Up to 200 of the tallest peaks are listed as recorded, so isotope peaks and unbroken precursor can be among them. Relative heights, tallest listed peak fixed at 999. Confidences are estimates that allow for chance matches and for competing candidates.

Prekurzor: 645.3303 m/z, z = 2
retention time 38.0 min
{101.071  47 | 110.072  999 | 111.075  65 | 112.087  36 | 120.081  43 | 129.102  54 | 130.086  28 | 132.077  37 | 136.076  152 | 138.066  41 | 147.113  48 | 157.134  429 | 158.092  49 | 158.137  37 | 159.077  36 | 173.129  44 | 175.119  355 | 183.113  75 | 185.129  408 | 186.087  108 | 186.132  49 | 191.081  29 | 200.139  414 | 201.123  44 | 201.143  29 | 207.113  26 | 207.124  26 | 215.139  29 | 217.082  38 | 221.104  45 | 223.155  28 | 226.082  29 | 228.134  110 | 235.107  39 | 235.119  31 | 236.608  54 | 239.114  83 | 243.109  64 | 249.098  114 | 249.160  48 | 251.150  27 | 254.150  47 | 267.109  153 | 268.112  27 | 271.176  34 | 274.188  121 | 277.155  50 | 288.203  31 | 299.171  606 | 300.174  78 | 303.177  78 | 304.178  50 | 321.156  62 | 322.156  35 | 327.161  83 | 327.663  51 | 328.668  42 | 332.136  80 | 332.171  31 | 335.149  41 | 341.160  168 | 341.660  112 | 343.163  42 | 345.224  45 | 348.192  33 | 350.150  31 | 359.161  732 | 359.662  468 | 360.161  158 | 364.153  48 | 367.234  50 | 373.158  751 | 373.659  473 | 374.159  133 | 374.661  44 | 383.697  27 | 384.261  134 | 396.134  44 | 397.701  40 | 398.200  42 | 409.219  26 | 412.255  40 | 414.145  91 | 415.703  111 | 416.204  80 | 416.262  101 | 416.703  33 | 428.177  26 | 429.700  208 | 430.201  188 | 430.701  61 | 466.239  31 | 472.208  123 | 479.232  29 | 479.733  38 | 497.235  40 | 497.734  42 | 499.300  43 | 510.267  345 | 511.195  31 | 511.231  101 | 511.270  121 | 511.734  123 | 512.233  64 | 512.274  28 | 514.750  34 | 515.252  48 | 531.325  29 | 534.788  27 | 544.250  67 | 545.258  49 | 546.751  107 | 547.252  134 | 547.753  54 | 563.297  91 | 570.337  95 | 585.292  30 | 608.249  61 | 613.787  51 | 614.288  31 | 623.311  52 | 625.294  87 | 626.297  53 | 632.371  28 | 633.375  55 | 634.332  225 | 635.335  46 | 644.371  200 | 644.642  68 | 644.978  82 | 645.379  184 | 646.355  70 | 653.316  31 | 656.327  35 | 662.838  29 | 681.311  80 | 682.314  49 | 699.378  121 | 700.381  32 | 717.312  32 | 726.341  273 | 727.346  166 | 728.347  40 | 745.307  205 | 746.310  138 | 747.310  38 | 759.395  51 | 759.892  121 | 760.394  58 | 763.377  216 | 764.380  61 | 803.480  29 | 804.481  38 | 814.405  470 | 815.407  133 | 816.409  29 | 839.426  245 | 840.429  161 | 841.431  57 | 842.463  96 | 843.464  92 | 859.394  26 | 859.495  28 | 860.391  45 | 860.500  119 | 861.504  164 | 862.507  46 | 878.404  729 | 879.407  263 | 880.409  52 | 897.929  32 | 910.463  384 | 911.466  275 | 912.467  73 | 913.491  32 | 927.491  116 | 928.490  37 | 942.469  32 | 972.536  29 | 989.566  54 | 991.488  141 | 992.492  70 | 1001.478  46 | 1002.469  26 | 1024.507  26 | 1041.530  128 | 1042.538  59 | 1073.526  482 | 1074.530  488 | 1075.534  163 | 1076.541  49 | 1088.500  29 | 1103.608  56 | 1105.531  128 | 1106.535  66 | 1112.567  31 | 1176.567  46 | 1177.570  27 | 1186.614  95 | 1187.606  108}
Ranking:
1. LANIDEAM[Oxidation]LQR (confidence 0.99)
Modified residues: oxidation on M8
Error: +1.2 ppm
Protein match: Arginine--tRNA ligase, cytoplasmic (Rars1, Q9D0I9)
Observed mass: 1288.646 Da
Peaks accounted for:
101.071  immonium Q
112.087  immonium R-NH3
157.134  a2
158.092  y1-NH3
158.137  a2 isotope
175.119  y1
185.129  b2
186.132  b2 isotope
271.176  a3
299.171  b3
300.174  b3 isotope
303.177  y2
343.163  int(NID)
384.261  a4
412.255  b4
416.262  y3
499.300  y4-CH4SO
563.297  y4
570.337  y5-CH4SO
634.332  y5
635.335  y5 isotope
656.327  b6
699.378  y6-CH4SO
700.381  y6-CH4SO isotope
763.377  y6
764.380  y6 isotope
814.405  y7-CH4SO
815.407  y7-CH4SO isotope
816.409  y7-CH4SO 2nd isotope
860.391  y7-H2O
878.404  y7
879.407  y7 isotope
880.409  y7 2nd isotope
927.491  y8-CH4SO
928.490  y8-CH4SO isotope
991.488  y8
992.492  y8 isotope
1041.530  y9-CH4SO
1042.538  y9-CH4SO isotope
1088.500  y9-NH3
1105.531  y9
1106.535  y9 isotope
1112.567  y10-CH4SO
1176.567  y10
1177.570  y10 isotope
Likely also present: HEM[Oxidation]PPHIYAITDTAYR, charge 3, m/z 644.31; its peaks: b2 267.109, y3 409.219, b3 414.145, y4 510.267, b4 511.195, b5 608.249, y5 625.294, y6 726.341, b6 745.307, y7 839.426, y8 910.463, y9 1073.526, y10 1186.614

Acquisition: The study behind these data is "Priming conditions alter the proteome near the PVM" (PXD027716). Taxonomy: Mus musculus. Experimental condition: strain: T. gondii ME49 expressing GFP and luciferase; material: bone marrow-derived dendritic cells; treatment: Toxoplasma gondii infection; time: 2 h post-infection. For digestion, trypsin was used. Recorded with HCD fragmentation (instrument: Q Exactive HF).